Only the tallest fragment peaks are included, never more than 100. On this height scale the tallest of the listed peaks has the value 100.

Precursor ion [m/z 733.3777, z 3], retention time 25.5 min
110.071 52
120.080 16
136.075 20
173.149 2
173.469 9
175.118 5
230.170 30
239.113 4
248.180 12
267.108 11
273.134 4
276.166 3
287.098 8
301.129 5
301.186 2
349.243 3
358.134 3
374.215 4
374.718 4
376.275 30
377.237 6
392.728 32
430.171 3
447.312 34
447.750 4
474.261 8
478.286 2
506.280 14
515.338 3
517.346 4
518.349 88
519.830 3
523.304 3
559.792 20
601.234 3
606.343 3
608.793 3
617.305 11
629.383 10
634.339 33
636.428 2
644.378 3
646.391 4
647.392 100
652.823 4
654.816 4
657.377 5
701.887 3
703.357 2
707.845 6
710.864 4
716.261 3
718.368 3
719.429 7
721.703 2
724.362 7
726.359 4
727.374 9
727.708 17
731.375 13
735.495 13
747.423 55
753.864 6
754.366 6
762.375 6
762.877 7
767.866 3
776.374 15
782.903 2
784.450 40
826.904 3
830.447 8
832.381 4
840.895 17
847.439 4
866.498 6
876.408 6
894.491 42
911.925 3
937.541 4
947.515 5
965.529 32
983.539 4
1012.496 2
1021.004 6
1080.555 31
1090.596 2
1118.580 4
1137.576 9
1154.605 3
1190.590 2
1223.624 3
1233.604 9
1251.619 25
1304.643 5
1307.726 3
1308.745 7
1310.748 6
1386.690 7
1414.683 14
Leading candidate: [+229.1629]-FEQLFAN[+0.9840]GNYHEAAK[+229.1629] (very strong, 99%)
PTMs: a TMT 6/10/11-plex tag on the N-terminus, deamidation on N7 and a TMT 6/10/11-plex tag on K15; Calculated mass: 2197.1210 Da; Share of listed intensity explained: 81%; Bonds covered: 14 of 14; From protein: Clathrin heavy chain (CTHT_0072960, G0SHQ1); Residues: 371-385; Order not fixed by the main ion series: none
Matched peaks: 110.07 [imm(H)], 120.08 [imm(F)], 136.08 [imm(Y)], 230.17 [whole tag], 239.11 [internal HE-28], 267.11 [internal HE], 273.13 [internal YH-28], 287.10 [internal N[+0.9840]GN], 301.13 [internal YH], 349.24 [a1], 358.13 [internal AN[+0.9840]GN], 376.28 [y1], 377.24 [b1], 392.73 [y5(2+)], 430.17 [internal YHE], 447.31 [y2], 474.26 [y6(2+)], 478.29 [a2], 506.28 [b2], 518.35 [y3], 559.79 [y8(2+)], 606.34 [a3], 608.79 [y9-17(2+)], 617.31 [y9(2+)], 629.38 [y4-18], 634.34 [b3], 647.39 [y4], 652.82 [y10(2+)], 719.43 [a4], 726.36 [y11(2+)], 727.37 [precursor-18(3+)], 727.71 [precursor-17(3+)], 747.42 [b4], 767.87 [b11-17(2+)], 776.37 [b11(2+)], 782.90 [y12(2+)], 784.45 [y5], 832.38 [b12-17(2+)], 840.90 [b12(2+)], 866.50 [a5], 876.41 [b13(2+)], 894.49 [b5], 911.93 [b14(2+)], 947.52 [y6], 965.53 [b6], 1080.56 [b7], 1118.58 [y8], 1137.58 [b8], 1223.62 [a9], 1233.60 [y9], 1251.62 [b9], 1304.64 [y10], 1386.69 [a10], 1414.68 [b10]

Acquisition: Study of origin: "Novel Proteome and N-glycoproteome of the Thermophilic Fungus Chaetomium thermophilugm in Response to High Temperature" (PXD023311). This one is from Thermochaetoides thermophila. The sample: strain: CGMCC 3.17990; material: mycelium; medium: CCM medium; time: 3 days growth; temperature: 30, 50 and 55 °C mixed in one TMT set; fraction: 18. The protease here was trypsin. MS2 spectra: HCD, acquired on Q Exactive Plus.